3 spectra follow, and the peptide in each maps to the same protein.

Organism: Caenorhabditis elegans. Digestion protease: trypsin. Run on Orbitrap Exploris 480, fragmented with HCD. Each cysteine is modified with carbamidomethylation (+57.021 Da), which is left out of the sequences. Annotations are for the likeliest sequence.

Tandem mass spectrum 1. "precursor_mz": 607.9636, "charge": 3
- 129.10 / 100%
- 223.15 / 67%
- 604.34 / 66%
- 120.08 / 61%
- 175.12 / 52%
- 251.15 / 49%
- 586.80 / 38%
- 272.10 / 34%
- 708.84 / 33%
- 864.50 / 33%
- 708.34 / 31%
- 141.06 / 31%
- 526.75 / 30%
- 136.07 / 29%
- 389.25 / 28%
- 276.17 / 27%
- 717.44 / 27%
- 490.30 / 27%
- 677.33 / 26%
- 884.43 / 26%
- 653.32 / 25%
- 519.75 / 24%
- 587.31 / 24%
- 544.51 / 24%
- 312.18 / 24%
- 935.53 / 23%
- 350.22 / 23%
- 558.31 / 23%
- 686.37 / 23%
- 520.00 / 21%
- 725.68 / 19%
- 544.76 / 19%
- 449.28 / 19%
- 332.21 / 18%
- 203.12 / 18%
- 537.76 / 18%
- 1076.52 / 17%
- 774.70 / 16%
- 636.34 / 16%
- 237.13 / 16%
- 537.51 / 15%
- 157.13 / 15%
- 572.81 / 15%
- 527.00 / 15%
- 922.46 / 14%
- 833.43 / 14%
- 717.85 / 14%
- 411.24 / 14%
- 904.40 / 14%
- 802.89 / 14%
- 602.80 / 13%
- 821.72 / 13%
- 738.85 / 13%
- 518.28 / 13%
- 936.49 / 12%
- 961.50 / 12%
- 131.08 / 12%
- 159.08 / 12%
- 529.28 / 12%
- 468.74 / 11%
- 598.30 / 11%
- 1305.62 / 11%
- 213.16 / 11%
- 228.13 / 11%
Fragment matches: 175.12 -> y1 +R, 312.18 -> y2 +H, 411.24 -> y3 +V, 558.31 -> y4 +F, 686.37 -> y5 +Q, 833.43 -> y6 +F, 961.50 -> y7 +Q, 1076.52 -> y8 +D, 602.80 -> y9(2+) +Q, 1305.62 -> y10 +T, 653.32 -> y10(2+), 159.08 -> b2 +AS, 708.34 -> y11-H2O(2+), 708.84 -> y11-NH3(2+), 141.06 -> b2-H2O, 272.10 -> b3-H2O, 131.08 -> a2, 120.08 -> imm F
Suggested sequence: ASMVQTQDQFQFVHR (0.99)

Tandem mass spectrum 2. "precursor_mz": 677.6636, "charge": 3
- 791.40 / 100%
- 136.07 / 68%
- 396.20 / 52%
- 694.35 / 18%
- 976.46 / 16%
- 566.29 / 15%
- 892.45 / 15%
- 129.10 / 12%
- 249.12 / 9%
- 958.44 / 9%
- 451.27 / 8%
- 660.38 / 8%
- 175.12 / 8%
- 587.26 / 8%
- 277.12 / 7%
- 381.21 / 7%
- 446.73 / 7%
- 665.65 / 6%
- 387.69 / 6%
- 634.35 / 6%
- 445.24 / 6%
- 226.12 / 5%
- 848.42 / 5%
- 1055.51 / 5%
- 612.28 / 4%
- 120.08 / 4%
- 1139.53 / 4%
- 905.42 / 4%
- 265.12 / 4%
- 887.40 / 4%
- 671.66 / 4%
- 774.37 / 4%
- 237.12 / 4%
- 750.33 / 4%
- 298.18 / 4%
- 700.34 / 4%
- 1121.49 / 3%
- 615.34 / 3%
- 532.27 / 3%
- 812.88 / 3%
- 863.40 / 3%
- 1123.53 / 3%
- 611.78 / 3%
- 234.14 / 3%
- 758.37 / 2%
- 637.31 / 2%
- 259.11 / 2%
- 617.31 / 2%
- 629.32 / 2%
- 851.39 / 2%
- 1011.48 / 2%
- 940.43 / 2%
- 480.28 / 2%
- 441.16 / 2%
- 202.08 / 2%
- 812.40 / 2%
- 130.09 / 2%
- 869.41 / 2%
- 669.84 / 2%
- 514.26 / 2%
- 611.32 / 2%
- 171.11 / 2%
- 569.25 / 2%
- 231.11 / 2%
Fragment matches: 175.12 -> y1 +R, 451.27 -> y3 +YL, 566.29 -> y4 +D, 694.35 -> y5 +Q, 791.40 -> y6 +P, 396.20 -> y6(2+), 892.45 -> y7 +T, 446.73 -> y7(2+), 1055.51 -> y8 +Y, 277.12 -> b2 +EF, 905.42 -> b7, 976.46 -> b8 +A, 1139.53 -> b9 +Y, 774.37 -> y6-NH3, 387.69 -> y6-NH3(2+), 812.88 -> y13-NH3(2+), 869.41 -> y14-NH3(2+), 259.11 -> b2-H2O, 629.32 -> b5-H2O, 758.37 -> b6-H2O, 887.40 -> b7-H2O, 958.44 -> b8-H2O, 611.78 -> b10-H2O(2+), 249.12 -> a2, 671.66 -> precursor-H2O(3+), 226.12 -> internal PQ, 237.12 -> internal YT-CO, 265.12 -> internal YT, 120.08 -> imm F, 136.07 -> imm Y
Suggested sequence: EFLKEEEAYTPQDYLR (0.99)

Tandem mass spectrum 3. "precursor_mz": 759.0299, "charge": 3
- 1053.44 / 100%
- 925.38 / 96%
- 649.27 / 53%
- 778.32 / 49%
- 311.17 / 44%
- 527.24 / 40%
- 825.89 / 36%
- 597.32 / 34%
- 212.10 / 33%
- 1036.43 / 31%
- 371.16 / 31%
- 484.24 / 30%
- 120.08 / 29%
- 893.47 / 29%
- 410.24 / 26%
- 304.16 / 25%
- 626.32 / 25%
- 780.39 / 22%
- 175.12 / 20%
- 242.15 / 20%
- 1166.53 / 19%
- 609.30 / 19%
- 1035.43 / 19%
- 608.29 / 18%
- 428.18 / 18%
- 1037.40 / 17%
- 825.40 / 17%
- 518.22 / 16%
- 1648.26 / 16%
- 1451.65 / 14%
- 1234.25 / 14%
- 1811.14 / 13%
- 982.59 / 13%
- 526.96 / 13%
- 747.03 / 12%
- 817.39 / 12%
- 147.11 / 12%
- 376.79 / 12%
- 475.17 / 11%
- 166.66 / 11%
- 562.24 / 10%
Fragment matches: 175.12 -> y1 +R, 304.16 -> y2 +E, 562.24 -> y4 +EE, 649.27 -> y5 +S, 778.32 -> y6 +E, 925.38 -> y7 +F, 1053.44 -> y8 +Q, 1166.53 -> y9 +I, 1451.65 -> y12 +GDL, 825.40 -> y14(2+) +PT, 428.18 -> b4, 527.24 -> b5 +V, 626.32 -> b6 +V, 1035.43 -> y8-H2O, 1036.43 -> y8-NH3, 518.22 -> y8-H2O(2+), 608.29 -> b6-H2O, 609.30 -> b6-NH3, 212.10 -> internal PN, 242.15 -> internal IQ, 311.17 -> internal PNV, 371.16 -> internal PTGD, 410.24 -> internal PNVV, 475.17 -> internal ESEE, 484.24 -> internal PTGDL, 597.32 -> internal PTGDLI, 120.08 -> imm F
Suggested sequence: DTPNVVPTGDLIQFESEEER (0.99)

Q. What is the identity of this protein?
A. Protein-tyrosine-phosphatase (ptpn-22, Q95Y26).

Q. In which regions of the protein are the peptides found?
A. DTPNVVPTGDLIQFESEEER (39-58), EFLKEEEAYTPQDYLR (83-98), ASMVQTQDQFQFVHR (348-362).

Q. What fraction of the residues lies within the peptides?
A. Covered: 51 of 469 residues = 11%.